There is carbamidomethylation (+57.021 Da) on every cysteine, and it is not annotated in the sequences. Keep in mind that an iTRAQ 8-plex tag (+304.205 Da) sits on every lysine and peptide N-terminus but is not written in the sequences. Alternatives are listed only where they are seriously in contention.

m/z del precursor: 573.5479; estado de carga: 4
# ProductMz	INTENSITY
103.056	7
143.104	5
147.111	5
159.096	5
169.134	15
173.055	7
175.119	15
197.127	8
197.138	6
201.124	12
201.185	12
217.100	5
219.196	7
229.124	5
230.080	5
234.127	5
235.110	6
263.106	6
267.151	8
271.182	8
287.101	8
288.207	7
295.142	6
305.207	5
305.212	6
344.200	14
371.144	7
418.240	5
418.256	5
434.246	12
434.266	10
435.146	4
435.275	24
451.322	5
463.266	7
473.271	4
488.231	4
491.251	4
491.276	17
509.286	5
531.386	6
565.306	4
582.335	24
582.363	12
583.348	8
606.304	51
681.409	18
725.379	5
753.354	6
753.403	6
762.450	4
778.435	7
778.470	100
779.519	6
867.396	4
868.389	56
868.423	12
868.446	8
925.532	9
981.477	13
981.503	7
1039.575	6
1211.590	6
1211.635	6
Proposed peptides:
  EGN[Deamidated]FDLVGN[Deamidated]NFPVFFIR: 0.70
  EGN[Deamidated]FDLVGNNFPVFFIR at M+1: 0.15
  EGN[Deamidated]FDLVGNN[Deamidated]FPVFFIR: 0.10
Organism: Arachis hypogaea | Precursor neutral mass: 2290.162 Da
Marked peaks, taking the likeliest candidate:
| m/z | ion |
|---|---|
| 175.119 | y1 |
| 288.207 | y2 |
| 435.275 | y3 |
| 582.335 | y4 |
| 681.409 | y5 |
| 778.470 | y6 |
| 925.532 | y7 |
| 463.266 | y7(2+) |
| 1039.575 | y8 |
| 1211.635 | y10 |
| 491.276 | b2 |
| 606.304 | b3 |
| 868.389 | b5 |
| 981.477 | b6 |
| 418.240 | y3-NH3 |
| 565.306 | y4-NH3 |
| 473.271 | b2-H2O |
| 169.134 | int. PV-CO |
| 173.055 | int. GN[Deamidated] |
| 197.127 | int. PV |
| 267.151 | int. FF-CO |
| 287.101 | int. GN[Deamidated]N |
| 295.142 | int. FF |
| 344.200 | int. FPV |
| 305.212 | intact tag |

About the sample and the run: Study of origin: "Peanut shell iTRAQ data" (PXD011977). Sampled organism(s): Arachis hypogaea. The digestion used trypsin. Analysis was carried out on TripleTOF 5600.